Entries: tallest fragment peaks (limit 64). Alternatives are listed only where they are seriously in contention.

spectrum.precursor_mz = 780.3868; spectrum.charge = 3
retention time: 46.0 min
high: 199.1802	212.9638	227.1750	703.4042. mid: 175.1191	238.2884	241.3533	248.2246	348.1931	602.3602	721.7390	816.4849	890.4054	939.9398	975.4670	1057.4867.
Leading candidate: LLYAVNTHC(+47.98)HADHITGSGLLR
Certainty: long shot
Runners-up: none found
Observed mass: 2338.139 Da
Fragment annotation: y1 = 175.1191 | y6 = 602.3602 | y7 = 703.4042 | y8 = 816.4849 | y16++ = 890.4054 | y17++ = 939.9398 | y18++ = 975.4670 | b2 = 227.1750 | a2 = 199.1802

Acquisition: The specimen is from Bos taurus. The sample: strain: German Holstein; material: kidney cortex and medulla; medium: total mixed ration, 15% crude protein. The digest was prepared with trypsin. Instrument = Q Exactive HF.